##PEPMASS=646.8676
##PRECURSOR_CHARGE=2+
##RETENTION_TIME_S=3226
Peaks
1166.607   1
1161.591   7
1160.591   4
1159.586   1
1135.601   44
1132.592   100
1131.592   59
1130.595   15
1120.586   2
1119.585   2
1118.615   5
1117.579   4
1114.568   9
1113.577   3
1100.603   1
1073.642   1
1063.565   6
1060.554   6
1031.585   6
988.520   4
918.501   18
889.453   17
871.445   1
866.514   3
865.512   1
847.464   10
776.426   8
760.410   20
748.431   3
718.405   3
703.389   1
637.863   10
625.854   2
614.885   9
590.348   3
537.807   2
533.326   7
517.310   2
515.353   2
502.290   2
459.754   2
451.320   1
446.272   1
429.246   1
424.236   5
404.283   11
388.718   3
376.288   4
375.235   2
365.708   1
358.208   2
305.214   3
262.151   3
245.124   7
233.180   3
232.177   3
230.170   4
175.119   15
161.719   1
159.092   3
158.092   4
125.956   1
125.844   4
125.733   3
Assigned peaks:
175.119,y1+ +R
262.151,y2+ +S
375.235,y3+ +L
446.272,y4+ +A
517.310,y5+ +A
703.389,y6+ +W
760.410,y7+ +G
889.453,y8+ +E
404.283,b1+ +[+304.2071]-V
533.326,b2+ +E
590.348,b3+ +G
776.426,b4+ +W
847.464,b5+ +A
918.501,b6+ +A
1031.585,b7+ +L
1118.615,b8+ +S
158.092,y1-NH3+
245.124,y2-NH3+
358.208,y3-NH3+
429.246,y4-NH3+
871.445,y8-H2O+
1100.603,b8-H2O+
376.288,a1+
748.431,a4+
637.863,p-H2O++
159.092,immonium W
305.214,whole tag
Peptide: [+304.2071]-VEGWAALSR
Assignment confidence: 99%
Next best: none
Modified residues: a TMTpro tag on the N-terminus | Molecular formula: C52[13C]7H94N14[15N]2O16 | Theoretical neutral mass: 1291.7209 Da | Error: -0.2 ppm | Share of listed intensity explained: 34% | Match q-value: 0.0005 | Source protein: Ribosomal oxygenase 1 (Riox1, Q9JJF3) | Location: 114-122

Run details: The sample was obtained from Mus musculus. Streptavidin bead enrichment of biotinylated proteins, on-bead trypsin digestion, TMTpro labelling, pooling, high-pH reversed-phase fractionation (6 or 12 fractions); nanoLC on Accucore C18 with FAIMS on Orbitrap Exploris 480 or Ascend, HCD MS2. Recorded for this sample: extract: streptavidin-enriched biotinylated proteins; fraction: fraction 8. The digesting enzyme was trypsin. Acquired with HCD fragmentation.